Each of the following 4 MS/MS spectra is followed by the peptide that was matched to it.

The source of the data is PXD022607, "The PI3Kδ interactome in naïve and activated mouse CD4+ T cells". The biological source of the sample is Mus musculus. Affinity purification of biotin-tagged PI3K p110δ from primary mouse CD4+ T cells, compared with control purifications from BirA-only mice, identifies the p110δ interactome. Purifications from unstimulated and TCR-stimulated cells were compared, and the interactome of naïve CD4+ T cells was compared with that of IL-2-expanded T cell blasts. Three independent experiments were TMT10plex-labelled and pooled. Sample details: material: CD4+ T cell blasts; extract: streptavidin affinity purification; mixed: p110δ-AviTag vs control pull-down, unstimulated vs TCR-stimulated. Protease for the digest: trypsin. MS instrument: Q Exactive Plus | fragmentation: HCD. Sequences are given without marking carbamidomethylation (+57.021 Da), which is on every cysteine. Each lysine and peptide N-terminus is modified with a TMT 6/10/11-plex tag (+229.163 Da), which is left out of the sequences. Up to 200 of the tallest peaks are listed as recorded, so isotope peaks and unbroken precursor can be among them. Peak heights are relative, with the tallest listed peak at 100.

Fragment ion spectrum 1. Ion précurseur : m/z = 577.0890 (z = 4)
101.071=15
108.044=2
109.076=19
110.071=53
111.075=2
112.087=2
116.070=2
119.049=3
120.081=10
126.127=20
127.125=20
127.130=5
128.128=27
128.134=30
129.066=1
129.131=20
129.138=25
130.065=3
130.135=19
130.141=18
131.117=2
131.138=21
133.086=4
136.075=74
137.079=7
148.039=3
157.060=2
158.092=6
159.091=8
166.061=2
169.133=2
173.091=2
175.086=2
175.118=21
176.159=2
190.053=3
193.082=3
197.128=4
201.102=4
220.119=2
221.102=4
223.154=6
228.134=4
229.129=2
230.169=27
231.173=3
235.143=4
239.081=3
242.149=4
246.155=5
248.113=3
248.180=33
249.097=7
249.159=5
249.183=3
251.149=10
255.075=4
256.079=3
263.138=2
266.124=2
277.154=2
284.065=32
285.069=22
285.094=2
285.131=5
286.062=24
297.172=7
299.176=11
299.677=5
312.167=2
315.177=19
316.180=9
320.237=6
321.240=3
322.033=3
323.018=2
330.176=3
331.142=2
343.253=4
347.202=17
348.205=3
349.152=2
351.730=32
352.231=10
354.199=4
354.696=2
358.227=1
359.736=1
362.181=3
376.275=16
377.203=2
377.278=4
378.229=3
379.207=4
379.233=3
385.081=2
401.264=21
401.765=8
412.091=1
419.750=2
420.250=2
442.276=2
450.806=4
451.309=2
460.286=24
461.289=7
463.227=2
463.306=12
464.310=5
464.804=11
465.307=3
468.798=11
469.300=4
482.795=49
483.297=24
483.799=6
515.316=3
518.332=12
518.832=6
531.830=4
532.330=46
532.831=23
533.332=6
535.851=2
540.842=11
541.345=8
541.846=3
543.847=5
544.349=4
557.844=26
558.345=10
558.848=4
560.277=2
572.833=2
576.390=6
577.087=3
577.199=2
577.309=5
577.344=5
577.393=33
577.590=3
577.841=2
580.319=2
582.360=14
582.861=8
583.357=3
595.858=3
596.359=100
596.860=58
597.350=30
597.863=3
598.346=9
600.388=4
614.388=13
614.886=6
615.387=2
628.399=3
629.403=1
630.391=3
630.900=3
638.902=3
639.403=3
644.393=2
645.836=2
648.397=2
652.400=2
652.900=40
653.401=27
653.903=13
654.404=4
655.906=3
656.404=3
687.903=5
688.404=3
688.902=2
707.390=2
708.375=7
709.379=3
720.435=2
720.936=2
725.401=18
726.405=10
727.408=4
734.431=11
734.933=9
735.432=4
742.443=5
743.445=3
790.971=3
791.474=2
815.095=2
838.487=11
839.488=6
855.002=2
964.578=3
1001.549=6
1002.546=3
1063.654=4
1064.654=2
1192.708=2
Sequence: KDVYVQLYLQHLTAR
Probability correct: 99%
Modified residues: only the fixed ones | Calculated monoisotopic mass: 2304.3360 Da | Matched intensity: 64% | Species: Mus musculus | Measured neutral mass: 2304.327 Da | Order taken from the database: K1-D2
Fragment ions:
101.071  imm Q
110.071  imm H
111.075  imm H 13C
112.087  imm R-NH3
126.127  tag reporter
127.125  tag reporter
127.130  tag reporter
128.128  tag reporter
128.134  tag reporter
129.131  tag reporter
129.138  tag reporter
130.135  tag reporter
130.141  tag reporter
131.138  tag reporter
136.075  imm Y
137.079  imm Y 13C
158.092  y1-NH3+
173.091  internal TA
175.118  y1+
223.154  internal HL-CO
228.134  internal VQ
229.129  y2-NH3+
230.169  cleaved tag
231.173  cleaved tag 13C
235.143  internal VY-CO
242.149  internal QL
246.155  y2+
249.159  internal LY-CO
251.149  internal HL
263.138  internal VY
266.124  internal QH
277.154  internal LY
299.176  y5++
299.677  y5++ 13C
330.176  y3-NH3+
347.202  y3+
348.205  y3+ 13C
351.730  b2++
352.231  b2++ 13C
354.199  y6-H2O++
379.207  internal LQH
401.264  b3++
401.765  b3++ 13C
419.750  y7++
420.250  y7++ 13C
442.276  y4-H2O+
460.286  y4+
461.289  y4+ 13C
482.795  b4++
483.297  b4++ 13C
483.799  b4++ 13C2
532.330  b5++
532.831  b5++ 13C
533.332  b5++ 13C2
572.833  precursor-NH3++++
577.087  precursor++++
580.319  y5-NH3+
596.359  b6++
596.860  b6++ 13C
597.350  y5+
644.393  b7-NH3++
652.900  b7++
653.401  b7++ 13C
653.903  b7++ 13C2
654.404  b7++ 13C3
707.390  y6-H2O+
708.375  y6-NH3+
709.379  y6-NH3+ 13C
725.401  y6+
726.405  y6+ 13C
727.408  y6+ 13C2
734.431  b8++
734.933  b8++ 13C
735.432  b8++ 13C2
790.971  b9++
791.474  b9++ 13C
838.487  y7+
839.488  y7+ 13C
855.002  b10++
964.578  b4+
1001.549  y8+
1002.546  y8+ 13C
1063.654  b5+
1064.654  b5+ 13C

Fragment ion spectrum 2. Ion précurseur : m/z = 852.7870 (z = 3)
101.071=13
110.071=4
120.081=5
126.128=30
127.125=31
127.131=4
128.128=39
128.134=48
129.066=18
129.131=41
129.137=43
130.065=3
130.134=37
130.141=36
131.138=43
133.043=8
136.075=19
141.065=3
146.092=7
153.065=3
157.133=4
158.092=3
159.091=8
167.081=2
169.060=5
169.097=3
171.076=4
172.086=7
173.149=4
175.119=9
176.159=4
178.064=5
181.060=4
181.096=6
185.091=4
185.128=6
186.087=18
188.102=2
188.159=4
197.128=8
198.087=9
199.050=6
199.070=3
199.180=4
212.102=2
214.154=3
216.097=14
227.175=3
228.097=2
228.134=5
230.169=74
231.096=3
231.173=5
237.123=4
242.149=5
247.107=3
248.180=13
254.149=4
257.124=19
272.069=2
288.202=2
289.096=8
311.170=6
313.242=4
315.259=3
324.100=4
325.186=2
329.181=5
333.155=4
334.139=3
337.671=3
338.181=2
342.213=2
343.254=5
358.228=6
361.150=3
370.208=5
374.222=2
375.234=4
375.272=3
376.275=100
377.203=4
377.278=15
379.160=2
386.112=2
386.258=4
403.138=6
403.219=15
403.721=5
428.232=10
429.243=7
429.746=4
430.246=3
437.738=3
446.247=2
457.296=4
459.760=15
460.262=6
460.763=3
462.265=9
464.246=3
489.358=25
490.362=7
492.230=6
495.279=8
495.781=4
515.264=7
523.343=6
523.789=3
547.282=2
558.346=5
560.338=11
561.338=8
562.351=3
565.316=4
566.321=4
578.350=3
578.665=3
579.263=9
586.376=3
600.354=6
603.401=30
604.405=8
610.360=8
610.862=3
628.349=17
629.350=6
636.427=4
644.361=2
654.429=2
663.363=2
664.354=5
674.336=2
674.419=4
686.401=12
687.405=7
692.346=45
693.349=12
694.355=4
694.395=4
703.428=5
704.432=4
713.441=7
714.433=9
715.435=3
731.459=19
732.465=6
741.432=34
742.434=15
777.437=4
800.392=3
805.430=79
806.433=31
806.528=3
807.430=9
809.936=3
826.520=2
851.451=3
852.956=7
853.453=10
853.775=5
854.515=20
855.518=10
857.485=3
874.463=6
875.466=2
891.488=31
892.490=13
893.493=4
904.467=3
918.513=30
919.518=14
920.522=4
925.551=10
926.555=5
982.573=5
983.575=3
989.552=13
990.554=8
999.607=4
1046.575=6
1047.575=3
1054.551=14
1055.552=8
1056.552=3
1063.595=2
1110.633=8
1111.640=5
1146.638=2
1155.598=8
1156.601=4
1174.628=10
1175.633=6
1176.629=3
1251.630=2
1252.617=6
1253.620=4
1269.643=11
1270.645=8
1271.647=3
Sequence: M(+15.99)DSLLIAGQINTYCQNIK
Probability correct: 99%
Modified residues: oxidation on M1 | Calculated monoisotopic mass: 2555.3493 Da | Matched intensity: 76% | Species: Mus musculus | Measured neutral mass: 2555.339 Da | Order taken from the database: none
Fragment ions:
101.071  imm Q
126.128  tag reporter
127.125  tag reporter
127.131  tag reporter
128.128  tag reporter
128.134  tag reporter
129.066  internal AG
129.131  tag reporter
129.137  tag reporter
130.134  tag reporter
130.141  tag reporter
131.138  tag reporter
133.043  imm C(cam)
136.075  imm Y
157.133  internal IA-CO
158.092  internal GQ-CO
185.128  internal IA
186.087  internal GQ
188.102  internal NT-CO
198.087  internal NT-H2O
199.180  internal LL-CO
214.154  internal QI-CO
216.097  internal NT
227.175  internal LL
228.134  internal IN
230.169  cleaved tag
231.173  cleaved tag 13C
242.149  internal QI
257.124  internal AGQ
289.096  internal CQ
311.170  internal INT-H2O
324.100  internal YC
329.181  internal INT
361.150  internal NTY-H2O
370.208  internal IAGQ
376.275  y1+
377.203  b1+
377.278  y1+ 13C
379.160  internal NTY
403.138  internal CQN
428.232  b2-CH4SO+
437.738  y5-NH3++
446.247  y5++
489.358  y2+
490.362  y2+ 13C
492.230  b2+
515.264  b3-CH4SO+
579.263  b3+
586.376  y3-NH3+
603.401  y3+
604.405  y3+ 13C
628.349  b4-CH4SO+
629.350  b4-CH4SO+ 13C
664.354  a4+
674.336  b4-H2O+
692.346  b4+
693.349  b4+ 13C
694.355  b4+ 13C2
714.433  y4-NH3+
715.435  y4-NH3+ 13C
731.459  y4+
732.465  y4+ 13C
741.432  b5-CH4SO+
742.434  b5-CH4SO+ 13C
777.437  a5+
805.430  b5+
806.433  b5+ 13C
807.430  b5+ 13C2
854.515  b6-CH4SO+
855.518  b6-CH4SO+ 13C
874.463  y5-NH3+
875.466  y5-NH3+ 13C
891.488  y5+
892.490  y5+ 13C
893.493  y5+ 13C2
918.513  b6+
919.518  b6+ 13C
920.522  b6+ 13C2
925.551  b7-CH4SO+
926.555  b7-CH4SO+ 13C
982.573  b8-CH4SO+
983.575  b8-CH4SO+ 13C
989.552  b7+
990.554  b7+ 13C
1046.575  b8+
1047.575  b8+ 13C
1054.551  y6+
1055.552  y6+ 13C
1056.552  y6+ 13C2
1110.633  b9-CH4SO+
1111.640  b9-CH4SO+ 13C
1146.638  a9+
1155.598  y7+
1156.601  y7+ 13C
1174.628  b9+
1175.633  b9+ 13C
1176.629  b9+ 13C2
1251.630  y8-H2O+
1252.617  y8-NH3+
1253.620  y8-NH3+ 13C
1269.643  y8+
1270.645  y8+ 13C
1271.647  y8+ 13C2

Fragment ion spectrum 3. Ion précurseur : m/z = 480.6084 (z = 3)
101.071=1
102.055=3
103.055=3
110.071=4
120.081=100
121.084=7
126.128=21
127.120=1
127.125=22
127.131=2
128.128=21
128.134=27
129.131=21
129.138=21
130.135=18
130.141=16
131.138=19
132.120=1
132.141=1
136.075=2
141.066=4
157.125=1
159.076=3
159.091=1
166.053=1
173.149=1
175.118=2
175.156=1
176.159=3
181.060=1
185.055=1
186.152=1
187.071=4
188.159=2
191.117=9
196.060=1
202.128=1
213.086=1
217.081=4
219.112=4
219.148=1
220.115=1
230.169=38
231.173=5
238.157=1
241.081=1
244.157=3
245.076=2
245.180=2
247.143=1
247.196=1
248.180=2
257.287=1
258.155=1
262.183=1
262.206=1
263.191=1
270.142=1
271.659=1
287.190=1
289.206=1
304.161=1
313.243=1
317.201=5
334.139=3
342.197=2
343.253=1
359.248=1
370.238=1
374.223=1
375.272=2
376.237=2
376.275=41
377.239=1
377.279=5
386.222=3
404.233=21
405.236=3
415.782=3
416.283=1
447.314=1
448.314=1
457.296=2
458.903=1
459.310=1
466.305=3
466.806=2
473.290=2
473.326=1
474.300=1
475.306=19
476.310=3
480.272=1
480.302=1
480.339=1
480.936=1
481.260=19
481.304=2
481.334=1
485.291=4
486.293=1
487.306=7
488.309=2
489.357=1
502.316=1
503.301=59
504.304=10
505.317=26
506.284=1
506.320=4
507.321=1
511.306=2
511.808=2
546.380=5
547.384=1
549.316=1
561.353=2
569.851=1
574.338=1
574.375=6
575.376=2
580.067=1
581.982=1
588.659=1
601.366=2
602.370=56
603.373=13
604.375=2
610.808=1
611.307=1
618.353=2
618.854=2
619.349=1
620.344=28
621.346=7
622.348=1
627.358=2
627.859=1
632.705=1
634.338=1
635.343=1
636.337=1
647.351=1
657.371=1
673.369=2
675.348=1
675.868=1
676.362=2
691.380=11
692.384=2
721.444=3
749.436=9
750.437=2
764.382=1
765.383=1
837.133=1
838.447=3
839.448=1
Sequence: SSVVFADEK
Probability correct: 99%
Modified residues: only the fixed ones | Calculated monoisotopic mass: 1438.8073 Da | Matched intensity: 85% | Species: Mus musculus | Measured neutral mass: 1438.803 Da | Order taken from the database: none
Fragment ions:
102.055  imm E
120.081  imm F
121.084  imm F 13C
126.128  tag reporter
127.120  tag reporter
127.125  tag reporter
127.131  tag reporter
128.128  tag reporter
128.134  tag reporter
129.131  tag reporter
129.138  tag reporter
130.135  tag reporter
130.141  tag reporter
131.138  tag reporter
132.141  tag reporter 13C
159.076  internal AD-CO
187.071  internal AD
191.117  internal FA-CO
217.081  internal DE-CO
219.112  internal FA
219.148  internal VF-CO
220.115  internal FA 13C
230.169  cleaved tag
231.173  cleaved tag 13C
244.157  y2-H2O++
245.076  internal DE
247.143  internal VF
289.206  a1+
317.201  b1+
334.139  internal FAD
359.248  y1-NH3+
376.237  a2+
376.275  y1+
377.279  y1+ 13C
386.222  b2-H2O+
404.233  b2+
405.236  b2+ 13C
475.306  a3+
476.310  a3+ 13C
485.291  b3-H2O+
486.293  b3-H2O+ 13C
487.306  y2-H2O+
488.309  y2-H2O+ 13C
503.301  b3+
504.304  b3+ 13C
505.317  y2+
506.320  y2+ 13C
507.321  y2+ 13C2
574.375  a4+
575.376  a4+ 13C
602.370  b4+
603.373  b4+ 13C
604.375  b4+ 13C2
620.344  y3+
621.346  y3+ 13C
622.348  y3+ 13C2
673.369  y4-H2O+
691.380  y4+
692.384  y4+ 13C
721.444  a5+
749.436  b5+
750.437  b5+ 13C
838.447  y5+
839.448  y5+ 13C

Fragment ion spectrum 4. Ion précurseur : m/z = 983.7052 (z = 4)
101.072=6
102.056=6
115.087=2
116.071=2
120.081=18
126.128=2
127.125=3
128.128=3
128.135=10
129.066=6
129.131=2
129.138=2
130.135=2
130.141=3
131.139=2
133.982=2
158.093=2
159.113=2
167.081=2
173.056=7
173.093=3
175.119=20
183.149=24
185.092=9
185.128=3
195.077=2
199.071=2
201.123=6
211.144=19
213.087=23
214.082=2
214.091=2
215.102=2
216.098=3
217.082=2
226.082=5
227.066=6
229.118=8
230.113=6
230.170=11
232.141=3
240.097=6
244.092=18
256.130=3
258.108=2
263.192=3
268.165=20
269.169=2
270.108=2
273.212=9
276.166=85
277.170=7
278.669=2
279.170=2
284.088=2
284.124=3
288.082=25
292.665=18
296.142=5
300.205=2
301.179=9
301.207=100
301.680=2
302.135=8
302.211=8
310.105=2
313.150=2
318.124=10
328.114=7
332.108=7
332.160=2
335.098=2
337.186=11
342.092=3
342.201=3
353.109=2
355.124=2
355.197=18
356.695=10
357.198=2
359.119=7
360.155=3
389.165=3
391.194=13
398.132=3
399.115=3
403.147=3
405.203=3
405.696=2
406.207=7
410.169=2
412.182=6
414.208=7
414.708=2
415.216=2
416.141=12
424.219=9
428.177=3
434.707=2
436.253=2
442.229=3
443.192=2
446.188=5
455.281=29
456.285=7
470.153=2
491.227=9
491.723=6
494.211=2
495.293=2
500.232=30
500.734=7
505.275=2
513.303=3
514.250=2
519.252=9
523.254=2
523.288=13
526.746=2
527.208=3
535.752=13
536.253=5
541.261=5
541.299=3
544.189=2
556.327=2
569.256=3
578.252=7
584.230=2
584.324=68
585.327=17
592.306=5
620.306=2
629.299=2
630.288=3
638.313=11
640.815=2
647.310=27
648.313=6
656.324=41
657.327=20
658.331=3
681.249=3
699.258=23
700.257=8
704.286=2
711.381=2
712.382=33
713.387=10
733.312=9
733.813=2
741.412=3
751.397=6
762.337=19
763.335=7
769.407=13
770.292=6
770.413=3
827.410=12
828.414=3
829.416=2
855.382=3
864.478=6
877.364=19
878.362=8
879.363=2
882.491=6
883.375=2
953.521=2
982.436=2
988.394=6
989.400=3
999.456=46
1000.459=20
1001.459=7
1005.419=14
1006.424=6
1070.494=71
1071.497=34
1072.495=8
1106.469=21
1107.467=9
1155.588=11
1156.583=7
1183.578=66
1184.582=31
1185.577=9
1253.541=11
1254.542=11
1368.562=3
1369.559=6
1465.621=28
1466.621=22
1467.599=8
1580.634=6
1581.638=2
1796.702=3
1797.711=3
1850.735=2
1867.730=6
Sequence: APGEQDGDALPLGSSVDILATDDPDFTQDDQQDTR
Probability correct: 99%
Modified residues: only the fixed ones | Calculated monoisotopic mass: 3930.8082 Da | Matched intensity: 73% | Species: Mus musculus | Measured neutral mass: 3930.792 Da | Order taken from the database: P2-G3, G7-D8, P11-D22
Fragment ions:
101.072  imm Q
102.056  imm E
120.081  imm F
126.128  tag reporter
127.125  tag reporter
128.128  tag reporter
128.135  tag reporter
129.131  tag reporter
129.138  tag reporter
130.135  tag reporter
130.141  tag reporter
131.139  tag reporter
158.093  y1-NH3+
173.056  internal DG
173.093  internal AT
175.119  y1+
183.149  internal LP-CO
185.092  internal DP-CO
185.128  internal AL
199.071  internal TD-H2O
201.123  internal DI-CO
211.144  internal LP
213.087  internal DP
214.091  internal DP 13C
215.102  internal VD
216.098  internal QD-CO
217.082  internal TD
229.118  internal DI
230.113  internal TQ
230.170  cleaved tag
240.097  internal EQ-H2O
244.092  internal QD
258.108  internal EQ
268.165  internal PLG
269.169  internal PLG 13C
273.212  a1+
276.166  y2+
277.170  y2+ 13C
284.124  internal PGE
288.082  internal DGD
301.207  b1+
302.135  internal SVD
302.211  b1+ 13C
328.114  internal DDP
332.108  internal TDD
342.201  internal DIL
355.197  internal PLGS
359.119  internal QDD
360.155  internal PDF
389.165  internal SSVD
391.194  y3+
403.147  internal ATDD
412.182  internal PGEQ
415.216  internal SVDI
416.141  internal QDGD
442.229  internal PLGSS
455.281  b3+
456.285  b3+ 13C
494.211  y8-H2O++
519.252  y4+
527.208  internal PGEQD
541.299  internal PLGSSV
556.327  a4+
584.230  internal PGEQDG
584.324  b4+
585.327  b4+ 13C
629.299  y5-H2O+
630.288  y5-NH3+
647.310  y5+
648.313  y5+ 13C
704.286  internal PDFTQD
712.382  b5+
713.387  b5+ 13C
733.312  y12++
733.813  y12++ 13C
762.337  y6+
763.335  y6+ 13C
827.410  b6+
828.414  b6+ 13C
829.416  b6+ 13C2
877.364  y7+
878.362  y7+ 13C
879.363  y7+ 13C2
988.394  y8-NH3+
989.400  y8-NH3+ 13C
999.456  b8+
1000.459  b8+ 13C
1001.459  b8+ 13C2
1005.419  y8+
1006.424  y8+ 13C
1070.494  b9+
1071.497  b9+ 13C
1072.495  b9+ 13C2
1106.469  y9+
1107.467  y9+ 13C
1155.588  a10+
1156.583  a10+ 13C
1183.578  b10+
1184.582  b10+ 13C
1185.577  b10+ 13C2
1253.541  y10+
1254.542  y10+ 13C
1368.562  y11+
1465.621  y12+
1466.621  y12+ 13C
1580.634  y13+
1581.638  y13+ 13C
1850.735  y16-NH3+